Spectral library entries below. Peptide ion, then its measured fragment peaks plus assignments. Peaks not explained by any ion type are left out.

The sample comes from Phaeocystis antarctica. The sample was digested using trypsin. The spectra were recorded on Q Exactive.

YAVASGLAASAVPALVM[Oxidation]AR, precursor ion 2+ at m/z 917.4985
136.08 323 (immonium Y)
171.11 126 (int AV)
175.12 215 (y1)
207.11 184 (a2)
235.11 688 (b2)
329.18 210 (int AVAS)
334.18 322 (b3)
474.23 185 (b5-18)
492.25 139 (b5)
549.26 132 (b6)
662.35 133 (b7)
709.43 814 (y7-64)
733.39 131 (b8)
773.43 999 (y7)
808.50 302 (y8-64)
872.50 262 (y8)
879.54 328 (y9-64)
943.54 338 (y9)
966.57 645 (y10-64)
1030.57 579 (y10)
1037.61 806 (y11-64)
1101.60 541 (y11)
1108.65 715 (y12-64)
1172.64 575 (y12)
1221.73 139 (y13-64)
1278.75 206 (y14-64)
1285.73 149 (y13)
1342.75 235 (b15)
1365.78 351 (y15-64)
1429.77 261 (y15)
Estimated confidence: high